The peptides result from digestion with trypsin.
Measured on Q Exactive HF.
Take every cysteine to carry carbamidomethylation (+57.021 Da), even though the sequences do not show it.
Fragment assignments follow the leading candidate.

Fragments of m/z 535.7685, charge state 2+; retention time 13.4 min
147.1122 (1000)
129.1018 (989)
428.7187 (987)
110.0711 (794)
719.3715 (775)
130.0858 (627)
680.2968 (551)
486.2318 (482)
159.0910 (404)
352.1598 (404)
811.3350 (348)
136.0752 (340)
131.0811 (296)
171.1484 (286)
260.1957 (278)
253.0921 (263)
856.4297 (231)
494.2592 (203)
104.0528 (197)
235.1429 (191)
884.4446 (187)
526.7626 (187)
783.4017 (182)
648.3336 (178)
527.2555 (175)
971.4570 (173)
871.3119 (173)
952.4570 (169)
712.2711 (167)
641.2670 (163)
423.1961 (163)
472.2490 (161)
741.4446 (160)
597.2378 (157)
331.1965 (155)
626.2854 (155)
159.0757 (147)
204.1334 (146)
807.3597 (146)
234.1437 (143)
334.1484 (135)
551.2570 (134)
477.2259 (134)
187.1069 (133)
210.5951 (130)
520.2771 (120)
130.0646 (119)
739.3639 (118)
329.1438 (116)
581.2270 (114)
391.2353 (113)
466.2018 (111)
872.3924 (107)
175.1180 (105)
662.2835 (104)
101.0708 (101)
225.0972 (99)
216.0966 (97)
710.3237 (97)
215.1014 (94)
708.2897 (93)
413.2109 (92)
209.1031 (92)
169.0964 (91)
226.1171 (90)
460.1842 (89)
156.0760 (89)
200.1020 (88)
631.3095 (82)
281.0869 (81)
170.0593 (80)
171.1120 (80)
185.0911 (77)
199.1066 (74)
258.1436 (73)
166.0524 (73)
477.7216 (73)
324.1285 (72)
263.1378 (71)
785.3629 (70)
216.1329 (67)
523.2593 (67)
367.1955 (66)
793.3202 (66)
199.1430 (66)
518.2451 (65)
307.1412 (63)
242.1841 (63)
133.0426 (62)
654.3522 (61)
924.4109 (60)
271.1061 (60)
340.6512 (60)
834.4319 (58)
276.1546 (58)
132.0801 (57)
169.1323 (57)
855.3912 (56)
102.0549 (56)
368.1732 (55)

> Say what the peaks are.
101.0708 -> imm. Q, 102.0549 -> imm. E, 104.0528 -> imm. M, 110.0711 -> imm. H, 129.1018 -> y1-H2O, 130.0858 -> y1-NH3, 147.1122 -> y1, 187.1069 -> a2, 200.1020 -> int AQ, 209.1031 -> int HA, 215.1014 -> b2, 225.0972 -> int DH-CO, 242.1841 -> y2-H2O, 253.0921 -> int DH, 260.1957 -> y2, 324.1285 -> int DHA, 329.1438 -> int AQE, 334.1484 -> b3-H2O, 340.6512 -> b6 2+, 352.1598 -> b3, 391.2353 -> y3, 423.1961 -> b4, 428.7187 -> y7 2+, 460.1842 -> int AQEM, 466.2018 -> int HAQE, 477.2259 -> y8-H2O 2+, 477.7216 -> y8-NH3 2+, 486.2318 -> y8 2+, 520.2771 -> y4, 523.2593 -> a5, 526.7626 -> precursor-H2O 2+, 527.2555 -> precursor-NH3 2+, 551.2570 -> b5, 631.3095 -> y5-NH3, 648.3336 -> y5, 662.2835 -> b6-H2O, 680.2968 -> b6, 719.3715 -> y6, 793.3202 -> b7-H2O, 811.3350 -> b7, 856.4297 -> y7, 924.4109 -> b8, 971.4570 -> y8

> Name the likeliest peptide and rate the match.
#1 VDHAQEMLK (99%)

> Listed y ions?
y1, y2, y3, y4, y5, y6, y7 and y8.

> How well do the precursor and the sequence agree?
-0.2 ppm, based on a calculated m/z of 535.7686.

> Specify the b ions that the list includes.
b2, b3, b4, b5, b6, b7 and b8.